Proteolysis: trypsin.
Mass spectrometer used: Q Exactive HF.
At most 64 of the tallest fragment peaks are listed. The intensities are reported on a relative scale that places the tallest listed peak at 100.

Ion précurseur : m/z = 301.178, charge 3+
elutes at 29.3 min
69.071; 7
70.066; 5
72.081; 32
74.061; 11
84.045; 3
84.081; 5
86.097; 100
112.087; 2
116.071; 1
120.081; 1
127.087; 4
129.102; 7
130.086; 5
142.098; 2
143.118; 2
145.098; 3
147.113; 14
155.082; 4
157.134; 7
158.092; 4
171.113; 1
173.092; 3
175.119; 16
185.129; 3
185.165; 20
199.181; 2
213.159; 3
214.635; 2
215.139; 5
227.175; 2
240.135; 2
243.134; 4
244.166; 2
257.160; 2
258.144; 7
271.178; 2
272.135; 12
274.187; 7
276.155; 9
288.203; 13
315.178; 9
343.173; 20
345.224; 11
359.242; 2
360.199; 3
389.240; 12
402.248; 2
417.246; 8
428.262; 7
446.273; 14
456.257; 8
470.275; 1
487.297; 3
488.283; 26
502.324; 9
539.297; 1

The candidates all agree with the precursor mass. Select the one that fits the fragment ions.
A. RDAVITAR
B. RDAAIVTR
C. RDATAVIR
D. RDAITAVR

Which one? D, RDAITAVR. The matched b and y ions number 3 for A, 3 for B, 4 for C and 7 for D.

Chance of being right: 0.99
Identified fragments: 175.12 y1, 274.19 y2, 345.22 y3, 446.27 y4, 272.14 b2, 343.17 b3, 456.26 b4, 158.09 y1-NH3, 257.16 y2-NH3, 428.26 y4-H2O, 214.64 y4-H2O^2, 271.18 y5-H2O^2, 539.30 b5-H2O, 315.18 a3, 143.12 int. AV-CO, 145.10 int. TA-CO, 155.08 int. TA-H2O, 157.13 int. AI-CO, 171.11 int. AV, 173.09 int. TA, 185.13 int. AI, 215.14 int. IT, 72.08 imm. V, 74.06 imm. T, 86.10 imm. L/I, 112.09 imm. R-NH3